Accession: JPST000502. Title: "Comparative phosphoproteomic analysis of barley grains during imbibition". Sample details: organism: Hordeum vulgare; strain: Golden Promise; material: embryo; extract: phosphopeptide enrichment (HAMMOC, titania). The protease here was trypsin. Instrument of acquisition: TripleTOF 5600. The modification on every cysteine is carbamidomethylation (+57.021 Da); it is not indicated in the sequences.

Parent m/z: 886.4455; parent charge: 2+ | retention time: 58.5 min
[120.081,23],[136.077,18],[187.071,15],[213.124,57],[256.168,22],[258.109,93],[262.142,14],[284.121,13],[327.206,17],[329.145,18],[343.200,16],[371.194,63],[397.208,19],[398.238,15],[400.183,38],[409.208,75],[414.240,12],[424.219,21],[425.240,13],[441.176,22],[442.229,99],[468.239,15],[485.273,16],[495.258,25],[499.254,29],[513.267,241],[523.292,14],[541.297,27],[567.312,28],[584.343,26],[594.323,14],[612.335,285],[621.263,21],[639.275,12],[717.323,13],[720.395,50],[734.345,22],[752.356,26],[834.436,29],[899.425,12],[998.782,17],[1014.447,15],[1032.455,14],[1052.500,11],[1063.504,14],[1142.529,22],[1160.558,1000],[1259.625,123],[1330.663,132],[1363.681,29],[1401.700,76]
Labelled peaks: y2 +DK at 262.142 | y3 +F at 409.208 | y6 +PTI at 720.395 | y7 +N at 834.436 | y9 +ND at 1063.504 | y10 +P at 1160.558 | y11 +V at 1259.625 | y12 +A at 1330.663 | y13 +A at 1401.700 | b2 +DA at 187.071 | b3 +A at 258.109 | b4 +L at 371.194 | b5 +A at 442.229 | b6 +A at 513.267 | b7 +V at 612.335 | b11 at 1052.500 | b14 +PTI at 1363.681 | b5-H2O at 424.219 | b6-H2O at 495.258 | b7-H2O at 594.323 | a4 at 343.200 | a6 at 485.273 | a7 at 584.343 | internal AAL at 256.168 | internal PNDN at 441.176 | internal PNDNPT at 639.275 | imm. F at 120.081
Possible sequences:
- DAALAAVPNDNPTIFDK (almost certain)
Modifications: none
Formula: C78H122N20O27
Theoretical neutral mass: 1770.8788 Da
Precursor mass error: -1.3 ppm
Matched intensity: 84%
Bonds covered: 11 of 16
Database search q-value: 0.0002
Measured neutral mass: 1770.876 Da
Order not fixed by the main ion series: D1-A2, N9-D10, P12-I14, D16-K17